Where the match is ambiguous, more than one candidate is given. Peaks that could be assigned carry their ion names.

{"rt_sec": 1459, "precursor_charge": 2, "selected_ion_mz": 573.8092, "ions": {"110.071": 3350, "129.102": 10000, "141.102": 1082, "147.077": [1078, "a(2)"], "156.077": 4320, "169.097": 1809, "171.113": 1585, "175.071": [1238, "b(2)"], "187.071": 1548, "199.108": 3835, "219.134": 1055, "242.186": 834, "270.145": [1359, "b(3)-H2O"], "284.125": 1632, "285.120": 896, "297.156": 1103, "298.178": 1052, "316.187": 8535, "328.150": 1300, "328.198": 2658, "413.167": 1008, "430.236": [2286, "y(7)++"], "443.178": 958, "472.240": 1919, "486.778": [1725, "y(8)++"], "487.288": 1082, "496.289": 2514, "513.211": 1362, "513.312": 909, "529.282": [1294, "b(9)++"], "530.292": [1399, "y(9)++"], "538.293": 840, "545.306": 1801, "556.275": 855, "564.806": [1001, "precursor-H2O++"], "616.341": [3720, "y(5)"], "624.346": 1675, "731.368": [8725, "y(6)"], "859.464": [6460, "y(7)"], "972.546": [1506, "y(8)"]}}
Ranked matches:
* SSLKDERIQA	99%
Monoisotopic mass: 1145.6041 Da; Precursor error: -0.2 ppm; Intensity explained: 34%; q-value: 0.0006; From protein: 6-phosphogluconate dehydrogenase, decarboxylating (PGD, P52209); Protein positions: 291-300; Measured neutral mass: 1145.604 Da; Order not shown by the fragments: E6-Q9

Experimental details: Species listed for the study: Escherichia coli and Homo sapiens. Experimental condition: strain: A549; material: cells. Which protease was used? None; the peptides were measured undigested. Note that the data were acquired on Orbitrap Exploris 480 with HCD fragmentation.